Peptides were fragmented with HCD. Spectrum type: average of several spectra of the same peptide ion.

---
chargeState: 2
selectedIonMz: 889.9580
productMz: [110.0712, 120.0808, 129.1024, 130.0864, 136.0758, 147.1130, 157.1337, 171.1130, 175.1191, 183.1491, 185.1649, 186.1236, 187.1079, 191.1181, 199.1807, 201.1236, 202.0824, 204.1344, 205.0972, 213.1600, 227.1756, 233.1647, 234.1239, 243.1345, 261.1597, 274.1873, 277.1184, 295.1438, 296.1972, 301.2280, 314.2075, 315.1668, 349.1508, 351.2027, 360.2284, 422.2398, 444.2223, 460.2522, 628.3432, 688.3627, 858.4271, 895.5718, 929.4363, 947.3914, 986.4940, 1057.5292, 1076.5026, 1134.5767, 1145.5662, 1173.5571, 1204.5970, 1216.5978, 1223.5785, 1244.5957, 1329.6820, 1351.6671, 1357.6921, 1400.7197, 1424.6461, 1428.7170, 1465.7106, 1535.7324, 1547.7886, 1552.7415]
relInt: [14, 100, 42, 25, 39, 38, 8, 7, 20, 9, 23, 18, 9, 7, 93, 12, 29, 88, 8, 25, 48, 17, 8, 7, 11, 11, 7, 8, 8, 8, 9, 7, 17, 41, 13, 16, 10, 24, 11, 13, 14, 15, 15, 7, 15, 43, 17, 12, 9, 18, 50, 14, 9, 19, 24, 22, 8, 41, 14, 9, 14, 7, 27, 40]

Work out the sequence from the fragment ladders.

The precursor sits at m/z 889.9580 with charge 2+, so the neutral mass is 1777.901 Da.

Series: y; read from: C-terminus; start: water plus a proton (19.018):
y1 147.1130: +128.0952 = K
y2 204.1344: +57.0214 = G
y3 351.2027: +147.0683 = F
y4 422.2398: +71.0371 = A
y 858.4271: +436.1873 = a gap that this step does not resolve
y 986.4940: +128.0669 = Q
y 1057.5292: +71.0352 = A
y 1204.5970: +147.0678 = F
y 1351.6671: +147.0701 = F
y 1465.7106: +114.0435 = N
y 1552.7415: +87.0309 = S
Gap between the last y ion and the whole peptide (MH+): 226.17 = maybe L/I + L/I

The b series goes from the N-terminus, and its starting value is a proton (1.007):
b2 227.1756: +226.1683 = maybe L/I + L/I
b3 314.2075: +87.0319 = S
b 1173.5571: +859.3496 = a gap that this step does not resolve
b 1244.5957: +71.0386 = A
b 1428.7170: +184.1213 = possibly A + L/I
Between the last b ion and the whole peptide (MH+ - H2O): 332.18 = a gap that this step does not resolve

Joining the ladders at b 1173.5571 and y 858.4271: 252.07 = possibly D + H
Joining the ladders at b 1244.5957 and y 422.2398: 113.08 = L/I

From these steps alone: [gap 226.1683]SNFFAQ[gap 252.07]ALAFGK. Each L may be isoleucine.

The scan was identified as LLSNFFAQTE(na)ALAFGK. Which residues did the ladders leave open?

The gap of 226.1683 is LL, calculated 226.168.
The gap of 252.07 is TE(na), calculated 252.072.
Calculated mass 1777.902 Da; observed 1777.901 Da.

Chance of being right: 0.99
Marked peaks:
120.0808 immonium F
129.1024 y1-18
130.0864 y1-17
147.1130 y1
186.1236 y2-18
187.1079 y2-17
199.1807 a2
201.1236 int(LS)
202.0824 int(SN)
204.1344 y2
205.0972 int(FG)
227.1756 b2
295.1438 int(FF)
296.1972 b3-18
314.2075 b3
315.1668 int(LSN)
349.1508 int(SNF)
351.2027 y3
422.2398 y4
858.4271 y8
986.4940 y9
1057.5292 y10
1145.5662 a10
1173.5571 b10
1204.5970 y11
1216.5978 a11
1244.5957 b11
1351.6671 y12
1400.7197 a13
1428.7170 b13
1465.7106 y13
1552.7415 y14